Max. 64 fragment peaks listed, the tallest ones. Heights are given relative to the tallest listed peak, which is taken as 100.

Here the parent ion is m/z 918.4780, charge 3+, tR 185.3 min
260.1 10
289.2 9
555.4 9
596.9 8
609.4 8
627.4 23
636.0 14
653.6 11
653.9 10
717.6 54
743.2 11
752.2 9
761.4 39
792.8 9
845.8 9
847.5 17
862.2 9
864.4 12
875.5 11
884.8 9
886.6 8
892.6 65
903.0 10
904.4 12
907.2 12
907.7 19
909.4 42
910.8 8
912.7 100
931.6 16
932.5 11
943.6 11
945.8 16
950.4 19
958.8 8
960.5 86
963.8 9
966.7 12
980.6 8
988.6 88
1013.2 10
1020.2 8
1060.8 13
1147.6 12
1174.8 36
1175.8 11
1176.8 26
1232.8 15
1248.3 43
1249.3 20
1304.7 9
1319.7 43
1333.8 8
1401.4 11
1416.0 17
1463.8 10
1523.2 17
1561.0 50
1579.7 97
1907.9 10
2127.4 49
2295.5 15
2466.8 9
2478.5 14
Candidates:
#1 MKHETPLLNQLESGPWPSFVSDLK [0.90]
Modifications: none | Monoisotopic mass: 2752.3894 Da | Explained intensity: 41% | Backbone bonds with an ion: 7 of 23 | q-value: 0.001 | Protein match: Sulfite reductase, dissimilatory-type, subunit alpha (dsrA, A0A975GFS2) | Protein positions: 1-24 | Organism: Desulfonema limicola | Observed mass: 2752.412 Da | Order taken from the database: M1-T5, P6-N9, G14-W16, P17-K24
Fragment ions: y_8+ = 892.6, y_11+ +GPW = 1232.8, y_12+ +S = 1319.7, y_15++ +QLE = 845.8, y_19+ = 2127.4, b_5+ = 627.4, b_10++ = 596.9, b_11++ +L = 653.6, b_12++ +E = 717.6, b_13++ +S = 761.4, b_16++ +GPW = 931.6, y_8-NH3+ = 875.5, y_9-H2O+ = 1060.8, b_5-H2O+ = 609.4, b_10-H2O+ = 1174.8, b_14-H2O+ = 1561.0, b_2+ or y_2+ = 260.1, b_8+ or y_17-H2O++ = 950.4, precursor-H2O+++ = 912.7

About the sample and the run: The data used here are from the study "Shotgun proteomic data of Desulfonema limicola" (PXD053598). The sample material stems from Desulfonema limicola str. Jadebusen. Conditions of this sample: strain: Jadebusen; material: cells; extract: whole-cell urea/thiourea lysate, tryptic in-solution digest (shotgun). Protease: trypsin. MS/MS acquired on Bruker Daltonics amaZon series. Fragments were measured at unit resolution, so match them within 0.5 m/z.